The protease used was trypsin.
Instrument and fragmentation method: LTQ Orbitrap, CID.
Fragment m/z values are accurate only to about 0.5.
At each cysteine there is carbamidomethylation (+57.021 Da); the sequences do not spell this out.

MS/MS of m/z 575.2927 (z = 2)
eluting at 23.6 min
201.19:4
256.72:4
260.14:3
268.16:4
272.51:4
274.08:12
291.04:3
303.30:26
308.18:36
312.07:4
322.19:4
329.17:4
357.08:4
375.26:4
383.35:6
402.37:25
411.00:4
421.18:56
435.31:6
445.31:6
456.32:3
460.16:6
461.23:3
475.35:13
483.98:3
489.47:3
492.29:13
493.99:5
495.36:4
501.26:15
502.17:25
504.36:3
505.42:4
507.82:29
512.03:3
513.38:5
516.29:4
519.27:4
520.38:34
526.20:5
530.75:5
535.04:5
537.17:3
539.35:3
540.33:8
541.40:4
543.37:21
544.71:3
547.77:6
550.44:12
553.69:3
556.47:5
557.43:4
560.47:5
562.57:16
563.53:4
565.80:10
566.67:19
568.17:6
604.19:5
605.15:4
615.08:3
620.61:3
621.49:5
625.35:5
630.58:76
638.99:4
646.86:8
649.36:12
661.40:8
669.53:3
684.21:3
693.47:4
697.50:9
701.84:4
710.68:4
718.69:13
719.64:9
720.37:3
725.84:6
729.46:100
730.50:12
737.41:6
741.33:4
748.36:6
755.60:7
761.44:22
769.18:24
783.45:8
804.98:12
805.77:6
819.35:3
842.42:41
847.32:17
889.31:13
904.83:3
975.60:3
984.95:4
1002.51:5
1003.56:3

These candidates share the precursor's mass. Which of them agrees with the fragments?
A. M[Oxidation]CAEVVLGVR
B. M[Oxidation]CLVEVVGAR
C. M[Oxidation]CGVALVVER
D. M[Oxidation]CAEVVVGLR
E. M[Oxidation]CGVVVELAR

Candidate B, M[Oxidation]CLVEVVGAR. How many b and y ions does each candidate match? 11 for A, 16 for B, 7 for C, 10 for D and 7 for E.

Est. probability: 99%
Peak assignments:
303.30,y3
308.18,b2
402.37,y4
421.18,b3
492.29,a4
501.26,y5
502.17,b4-H2O or y9²⁺
520.38,b4
566.67,precursor-H2O²⁺
630.58,y6
649.36,b5
729.46,y7
748.36,b6
842.42,y8
847.32,b7
975.60,b9